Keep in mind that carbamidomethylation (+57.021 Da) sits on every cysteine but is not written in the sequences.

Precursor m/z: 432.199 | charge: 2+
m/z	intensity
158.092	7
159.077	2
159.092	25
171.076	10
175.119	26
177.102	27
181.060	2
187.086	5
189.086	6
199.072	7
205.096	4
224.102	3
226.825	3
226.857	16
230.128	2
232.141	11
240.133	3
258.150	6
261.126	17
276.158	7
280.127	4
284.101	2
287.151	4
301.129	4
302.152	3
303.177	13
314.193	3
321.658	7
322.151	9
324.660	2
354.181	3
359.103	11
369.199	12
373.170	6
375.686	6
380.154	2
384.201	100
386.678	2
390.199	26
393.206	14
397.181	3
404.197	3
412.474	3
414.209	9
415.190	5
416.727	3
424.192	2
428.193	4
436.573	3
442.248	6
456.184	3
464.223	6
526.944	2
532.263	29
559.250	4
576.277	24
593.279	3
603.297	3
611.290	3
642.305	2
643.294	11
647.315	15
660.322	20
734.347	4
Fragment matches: imm(W) (159.092), a2 (189.086), b2-H2O (199.072), y2 (276.158), y4-NH3 2+ (280.127), y3-NH3 (373.170), y3 (390.199), b4-H2O (456.184), y4-NH3 (559.250), y4 (576.277), y5 (647.315), y6 (734.347)
Possible sequences:
#1 ESAWNEK | 0.99
PTMs: none; Calculated mass: 862.3821 Da; Share of listed intensity explained: 22%; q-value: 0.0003; Protein match: Transketolase 1 (tktA, P27302); Protein positions: 304-310; Neutral mass: 862.383 Da

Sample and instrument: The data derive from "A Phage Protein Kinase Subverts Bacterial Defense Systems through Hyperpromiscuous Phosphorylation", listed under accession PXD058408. Sampled organism(s): Escherichia coli. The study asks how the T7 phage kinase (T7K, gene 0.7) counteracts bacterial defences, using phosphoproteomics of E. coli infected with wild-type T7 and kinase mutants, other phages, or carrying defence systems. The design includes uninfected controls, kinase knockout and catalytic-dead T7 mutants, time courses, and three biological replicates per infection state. The sample: material: cells. Cleavage enzyme: trypsin. The experiment used HCD for fragmentation.